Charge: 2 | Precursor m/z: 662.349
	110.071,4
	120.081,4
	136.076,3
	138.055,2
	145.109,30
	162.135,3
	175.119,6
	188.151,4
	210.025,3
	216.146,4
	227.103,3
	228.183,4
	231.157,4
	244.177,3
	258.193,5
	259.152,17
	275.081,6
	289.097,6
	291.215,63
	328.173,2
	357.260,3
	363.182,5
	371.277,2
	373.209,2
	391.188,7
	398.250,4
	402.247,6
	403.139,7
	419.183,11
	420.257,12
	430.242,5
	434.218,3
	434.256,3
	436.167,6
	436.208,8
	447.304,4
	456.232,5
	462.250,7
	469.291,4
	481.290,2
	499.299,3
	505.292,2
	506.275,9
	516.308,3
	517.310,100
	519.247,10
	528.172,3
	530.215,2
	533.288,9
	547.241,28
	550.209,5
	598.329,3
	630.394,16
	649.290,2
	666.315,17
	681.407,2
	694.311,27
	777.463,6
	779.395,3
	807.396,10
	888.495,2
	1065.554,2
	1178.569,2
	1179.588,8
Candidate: (itraq4)-NC(cam)QFLPEK(itraq4) (0.99)
Formula: C53[13C]6H94N14[15N]2O16S; Calculated monoisotopic mass: 1322.6896 Da; Intensity explained: 71%; Bond coverage: 7 of 7; Protein: Disintegrin and metalloproteinase domain-containing protein 32 (Adam32, Q8K410); Protein positions: 444-451
Fragment matches: y3 = 517.310 | y1 = 291.215 | intact tag = 145.109 | b3 = 547.241 | b4 = 694.311 | a4 = 666.315 | b1 = 259.152 | y4 = 630.394 | y2 = 420.257 | b2 = 419.183 | a3 = 519.247 | b5 = 807.396 | a2 = 391.188 | internal C(cam)QF = 436.167 | internal C(cam)Q = 289.097 | y2-H2O = 402.247 | y5 = 777.463 | a1 = 231.157 | imm F = 120.081 | a5 = 779.395 | y3-H2O = 499.299 | internal PE = 227.103 | y7 = 1065.554 | b3-NH3 = 530.215 | y6-NH3 = 888.495

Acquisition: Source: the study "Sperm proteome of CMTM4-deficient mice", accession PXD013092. Taxonomy: Mus musculus. Recorded for this sample: material: sperm; itraq mix: Cmtm4 knockout and wild type. Digestion enzyme: trypsin. Acquisition was done on Q Exactive.